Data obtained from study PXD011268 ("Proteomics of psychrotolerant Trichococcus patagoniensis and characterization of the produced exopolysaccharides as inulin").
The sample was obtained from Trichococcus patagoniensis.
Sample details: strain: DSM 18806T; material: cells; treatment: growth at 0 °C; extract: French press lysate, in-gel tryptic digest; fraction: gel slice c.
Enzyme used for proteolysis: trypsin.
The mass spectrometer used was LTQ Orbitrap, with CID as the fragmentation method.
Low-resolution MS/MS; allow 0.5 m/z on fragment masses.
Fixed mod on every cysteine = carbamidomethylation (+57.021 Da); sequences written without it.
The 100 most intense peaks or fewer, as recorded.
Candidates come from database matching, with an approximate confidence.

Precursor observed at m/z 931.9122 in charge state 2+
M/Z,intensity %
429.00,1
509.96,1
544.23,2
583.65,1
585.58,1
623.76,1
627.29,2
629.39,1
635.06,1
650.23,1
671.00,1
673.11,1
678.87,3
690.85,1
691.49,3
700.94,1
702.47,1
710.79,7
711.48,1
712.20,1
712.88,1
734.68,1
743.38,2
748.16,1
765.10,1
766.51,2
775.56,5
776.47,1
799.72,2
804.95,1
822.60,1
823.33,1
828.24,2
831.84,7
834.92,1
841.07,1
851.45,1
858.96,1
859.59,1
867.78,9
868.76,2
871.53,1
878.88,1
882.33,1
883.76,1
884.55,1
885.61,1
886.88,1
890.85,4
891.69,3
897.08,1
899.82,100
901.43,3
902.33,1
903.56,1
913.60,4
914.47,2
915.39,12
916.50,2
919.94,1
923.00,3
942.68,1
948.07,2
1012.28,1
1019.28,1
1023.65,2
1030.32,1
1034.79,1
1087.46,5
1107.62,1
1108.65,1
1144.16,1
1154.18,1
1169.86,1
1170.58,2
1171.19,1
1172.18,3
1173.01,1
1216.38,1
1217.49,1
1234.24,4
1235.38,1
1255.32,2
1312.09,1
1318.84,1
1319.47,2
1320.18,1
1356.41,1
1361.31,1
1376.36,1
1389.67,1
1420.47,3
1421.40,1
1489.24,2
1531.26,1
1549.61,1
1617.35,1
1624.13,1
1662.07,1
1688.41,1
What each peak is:
915.39	y8
710.79	y13++
831.84	y15++
1087.46	y10
775.56	y14++
1234.24	y11
1172.18	b11
1420.47	y13
923.00	prec-H2O++
691.49	y6
1489.24	b14
828.24	y7
544.23	y5
916.50	y8 13C
1235.38	y11 13C
1421.40	y13 13C
1173.01	b11 13C
Suggested sequence: AEIEGEM[Oxidation]GDSHM[Oxidation]GLQAR (99%)
Modifications: oxidation on M7 and oxidation on M12
Intensity explained: 25%
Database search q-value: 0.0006
Species: Trichococcus patagoniensis
Neutral mass: 1861.810 Da